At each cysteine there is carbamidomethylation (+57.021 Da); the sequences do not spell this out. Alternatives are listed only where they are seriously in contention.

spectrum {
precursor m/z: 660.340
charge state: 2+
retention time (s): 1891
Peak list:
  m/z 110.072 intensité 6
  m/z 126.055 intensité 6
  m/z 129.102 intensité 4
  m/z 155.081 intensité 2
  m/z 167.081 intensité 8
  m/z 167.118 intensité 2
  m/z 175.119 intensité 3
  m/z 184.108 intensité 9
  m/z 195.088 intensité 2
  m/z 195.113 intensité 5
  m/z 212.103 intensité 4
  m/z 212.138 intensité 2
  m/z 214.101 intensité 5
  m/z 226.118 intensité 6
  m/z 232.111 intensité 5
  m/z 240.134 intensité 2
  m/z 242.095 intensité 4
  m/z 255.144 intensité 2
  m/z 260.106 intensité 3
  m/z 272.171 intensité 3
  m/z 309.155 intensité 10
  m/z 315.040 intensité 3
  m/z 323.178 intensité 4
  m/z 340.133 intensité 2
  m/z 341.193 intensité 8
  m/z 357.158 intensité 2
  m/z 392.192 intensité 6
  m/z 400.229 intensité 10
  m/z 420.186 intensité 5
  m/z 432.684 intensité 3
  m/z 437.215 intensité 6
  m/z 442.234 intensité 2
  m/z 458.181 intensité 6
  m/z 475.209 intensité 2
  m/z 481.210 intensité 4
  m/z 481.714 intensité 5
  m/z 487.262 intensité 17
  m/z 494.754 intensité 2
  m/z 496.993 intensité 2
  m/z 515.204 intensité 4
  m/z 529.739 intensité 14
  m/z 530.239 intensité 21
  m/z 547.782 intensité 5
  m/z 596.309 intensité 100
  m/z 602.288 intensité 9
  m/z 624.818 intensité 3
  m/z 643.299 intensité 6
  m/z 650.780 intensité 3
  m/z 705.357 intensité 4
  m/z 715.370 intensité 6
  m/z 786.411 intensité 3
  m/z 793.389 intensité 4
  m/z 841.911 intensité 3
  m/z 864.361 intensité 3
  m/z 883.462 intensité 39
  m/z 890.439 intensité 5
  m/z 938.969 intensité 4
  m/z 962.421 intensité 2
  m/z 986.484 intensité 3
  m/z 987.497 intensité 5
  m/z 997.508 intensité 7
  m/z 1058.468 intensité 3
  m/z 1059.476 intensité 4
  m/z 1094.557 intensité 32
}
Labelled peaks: 155.081 = internal-GP | 167.118 = internal-PP-CO | 175.119 = y1 | 184.108 = internal-PN-CO | 195.113 = internal-PP | 212.103 = internal-PN | 226.118 = b3 | 255.144 = y2-NH3 | 272.171 = y2 | 309.155 = internal-PPN | 420.186 = b5-NH3 | 437.215 = b5 | 442.234 = y9 2+ | 487.262 = y5 | 547.782 = y11 2+ | 596.309 = y12 2+ | 602.288 = y6 | 624.818 = y13 2+ | 715.370 = y7 | 786.411 = y8 | 883.462 = y9 | 890.439 = b10 | 997.508 = y10 | 1094.557 = y11
Top candidate: AGPPNPAIN[Deamidated]GSAPR
Confidence: confident
Chemical formula: C56H90N18O19
Calculated mass: 1318.6630 Da
From protein: SHC-transforming protein 1 (SHC1, P29353)
Location: 443-456
Organism: Homo sapiens
Neutral mass: 1318.665 Da
Stretches of unproven order: S11-A12

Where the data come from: Sample organism: Homo sapiens. The method of fragmentation was HCD.